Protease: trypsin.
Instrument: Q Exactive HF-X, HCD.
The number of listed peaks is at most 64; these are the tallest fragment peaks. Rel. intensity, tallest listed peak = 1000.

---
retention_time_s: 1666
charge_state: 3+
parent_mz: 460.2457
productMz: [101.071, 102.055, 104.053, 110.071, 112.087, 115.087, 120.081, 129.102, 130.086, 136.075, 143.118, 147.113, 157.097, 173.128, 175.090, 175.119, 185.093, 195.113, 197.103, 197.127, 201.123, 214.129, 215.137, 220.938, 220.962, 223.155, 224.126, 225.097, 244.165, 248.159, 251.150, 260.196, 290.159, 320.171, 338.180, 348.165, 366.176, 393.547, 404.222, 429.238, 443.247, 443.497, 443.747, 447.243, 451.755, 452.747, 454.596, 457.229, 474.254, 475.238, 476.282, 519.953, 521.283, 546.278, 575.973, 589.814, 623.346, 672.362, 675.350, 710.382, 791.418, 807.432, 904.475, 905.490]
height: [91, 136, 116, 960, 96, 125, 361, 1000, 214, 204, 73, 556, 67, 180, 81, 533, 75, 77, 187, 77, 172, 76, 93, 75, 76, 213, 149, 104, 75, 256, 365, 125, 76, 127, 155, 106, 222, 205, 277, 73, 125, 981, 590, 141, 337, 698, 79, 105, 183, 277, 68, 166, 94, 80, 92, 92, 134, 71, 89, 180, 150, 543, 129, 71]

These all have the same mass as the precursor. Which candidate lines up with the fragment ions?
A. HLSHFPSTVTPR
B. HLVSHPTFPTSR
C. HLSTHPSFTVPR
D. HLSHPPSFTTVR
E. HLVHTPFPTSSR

D (HLSHPPSFTTVR).

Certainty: very strong, 99%
Fragment annotation: 110.071 (imm(H)) | 112.087 (imm(R-NH3)) | 120.081 (imm(F)) | 157.097 (PS-CO internal) | 173.128 (LS-CO internal) | 175.119 (y1) | 185.093 (PS internal) | 195.113 (PP internal) | 197.103 (SH-CO internal) | 201.123 (LS internal) | 223.155 (a2) | 225.097 (SH internal) | 251.150 (b2) | 320.171 (b3-H2O) | 338.180 (b3) | 404.222 (y7^2) | 443.747 (y8-H2O^2) | 447.243 (a4) | 452.747 (y8^2) | 457.229 (b4-H2O) | 475.238 (b4) | 476.282 (y4) | 521.283 (y9^2) | 623.346 (y5) | 710.382 (y6) | 807.432 (y7) | 904.475 (y8)